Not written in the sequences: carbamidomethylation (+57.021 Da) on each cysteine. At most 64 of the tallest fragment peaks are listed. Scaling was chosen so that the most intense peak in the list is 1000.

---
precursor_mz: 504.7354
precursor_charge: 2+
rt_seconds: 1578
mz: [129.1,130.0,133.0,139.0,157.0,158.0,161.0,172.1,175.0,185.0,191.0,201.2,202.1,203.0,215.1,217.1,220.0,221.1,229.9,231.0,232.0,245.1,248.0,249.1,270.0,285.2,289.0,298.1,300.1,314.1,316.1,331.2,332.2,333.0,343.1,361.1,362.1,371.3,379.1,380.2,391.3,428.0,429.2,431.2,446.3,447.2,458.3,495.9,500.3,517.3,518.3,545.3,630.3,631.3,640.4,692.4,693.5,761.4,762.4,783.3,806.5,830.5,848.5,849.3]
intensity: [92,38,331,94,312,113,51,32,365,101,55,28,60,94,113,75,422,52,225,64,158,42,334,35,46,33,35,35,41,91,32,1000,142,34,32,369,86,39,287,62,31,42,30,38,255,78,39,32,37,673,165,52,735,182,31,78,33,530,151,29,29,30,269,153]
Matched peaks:
175.0,y(1) +R
232.0,y(2) +G
331.2,y(3) +V
446.3,y(4) +N(+0.98)
517.3,y(5) +A
630.3,y(6) +L
761.4,y(7) +M
848.5,y(8) +S
248.0,b(2) +CS
379.1,b(3) +M
157.0,y(1)-H2O
314.1,y(3)-NH3
229.9,b(2)-H2O
361.1,b(3)-H2O
545.3,b(5)-H2O
133.0,a(1)
220.0,a(2)
362.1,b(3)-H2O 13C
380.2,b(3) 13C
447.2,y(4) 13C
518.3,y(5) 13C
631.3,y(6) 13C
762.4,y(7) 13C
849.3,y(8) 13C
Best hit: CSMLAN(+0.98)VGR
Probability correct: 98%
Mods: deamidation on N6; Molecular formula: C39H69N13O14S2; Theoretical neutral mass: 1007.4528 Da; Precursor error: +3.4 ppm; Share of listed intensity explained: 78%; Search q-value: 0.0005; Precursor neutral mass: 1007.456 Da

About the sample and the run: The sample is from Sus scrofa domesticus. Conditions of this sample: strain: Yorkshire; material: seminal plasma extracellular vesicles; extract: ultracentrifugation-isolated vesicles, urea lysis, FASP trypsin digest. Peptides were produced with trypsin as the protease. Instrument: Orbitrap Fusion; fragmentation: HCD. The fragment scans are low resolution (about ±0.5 m/z).